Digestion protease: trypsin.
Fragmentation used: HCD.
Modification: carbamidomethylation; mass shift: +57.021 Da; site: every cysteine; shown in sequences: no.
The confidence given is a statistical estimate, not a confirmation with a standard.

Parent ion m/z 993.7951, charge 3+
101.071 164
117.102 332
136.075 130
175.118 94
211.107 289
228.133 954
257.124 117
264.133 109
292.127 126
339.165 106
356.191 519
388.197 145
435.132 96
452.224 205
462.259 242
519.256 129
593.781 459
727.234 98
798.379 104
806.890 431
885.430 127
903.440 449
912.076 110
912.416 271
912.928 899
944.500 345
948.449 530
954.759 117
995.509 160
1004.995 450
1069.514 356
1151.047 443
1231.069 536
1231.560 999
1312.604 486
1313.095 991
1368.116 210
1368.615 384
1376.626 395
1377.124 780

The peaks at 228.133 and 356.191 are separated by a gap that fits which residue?
A gap of 128.058 fits glutamine (Q), residue mass 128.059.

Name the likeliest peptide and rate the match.
  VQQYCYELAPDQGLQPADQPTDMRR (99%)

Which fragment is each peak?
y1 = 175.118, y3 = 462.259, y6^2 = 388.197, y7 = 903.440, y7^2 = 452.224, y10^2 = 593.781, y14^2 = 806.890, y16^2 = 912.928, y17^2 = 948.449, y18^2 = 1004.995, y19^2 = 1069.514, y20^2 = 1151.047, y21^2 = 1231.069, y22^2 = 1312.604, y23^2 = 1376.626, b2 = 228.133, b3 = 356.191, b4 = 519.256, y7-18 = 885.430, y14-17^2 = 798.379, y23-17^2 = 1368.116, b2-17 = 211.107, b3-17 = 339.165, QQ internal = 257.124, QY-28 internal = 264.133, QY internal = 292.127, imm(Q) = 101.071, imm(Y) = 136.075, y22^2 M+1 = 1313.095, y23-17^2 M+1 = 1368.615, y23^2 M+1 = 1377.124

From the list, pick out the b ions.
b2, b3 and b4.

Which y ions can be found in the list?
y1, y3, y6, y7, y10, y14, y16, y17, y18, y19, y20, y21, y22 and y23.

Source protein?
Protein lin-9 homolog (LIN9, Q5TKA1), residues 409 to 433.